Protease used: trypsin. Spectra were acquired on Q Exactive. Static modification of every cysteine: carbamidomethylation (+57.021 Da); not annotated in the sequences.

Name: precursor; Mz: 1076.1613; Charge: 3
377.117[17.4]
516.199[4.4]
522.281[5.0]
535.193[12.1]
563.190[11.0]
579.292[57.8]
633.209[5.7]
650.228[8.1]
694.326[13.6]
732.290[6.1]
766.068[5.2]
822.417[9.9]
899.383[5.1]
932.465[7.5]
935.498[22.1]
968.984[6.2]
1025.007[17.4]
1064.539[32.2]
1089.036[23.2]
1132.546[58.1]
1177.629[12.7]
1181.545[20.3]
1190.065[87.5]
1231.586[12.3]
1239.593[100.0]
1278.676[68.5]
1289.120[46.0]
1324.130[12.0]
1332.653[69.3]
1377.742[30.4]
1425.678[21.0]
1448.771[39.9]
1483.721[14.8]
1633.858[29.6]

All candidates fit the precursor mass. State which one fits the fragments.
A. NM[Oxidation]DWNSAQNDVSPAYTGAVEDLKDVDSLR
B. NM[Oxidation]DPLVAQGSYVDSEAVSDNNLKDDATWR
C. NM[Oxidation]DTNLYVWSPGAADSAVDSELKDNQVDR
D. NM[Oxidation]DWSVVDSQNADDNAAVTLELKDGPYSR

D, sequence NM[Oxidation]DWSVVDSQNADDNAAVTLELKDGPYSR. Matched b and y ions per candidate: 5 for A, 2 for B, 2 for C and 22 for D.

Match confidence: 99%
Fragment assignments: 377.12 = b(3); 563.19 = b(4); 579.29 = y(5); 633.21 = b(5)-NH3; 650.23 = b(5); 694.33 = y(6); 822.42 = y(7); 932.47 = y(17) 2+; 935.50 = y(8); 1025.01 = y(19) 2+; 1064.54 = y(9); 1089.04 = y(20) 2+; 1132.55 = y(21) 2+; 1177.63 = y(10); 1181.55 = y(22)-NH3 2+; 1190.07 = y(22) 2+; 1239.59 = y(23) 2+; 1278.68 = y(11); 1289.12 = y(24) 2+; 1324.13 = y(25)-NH3 2+; 1332.65 = y(25) 2+; 1377.74 = y(12); 1425.68 = y(26) 2+; 1448.77 = y(13); 1633.86 = y(15)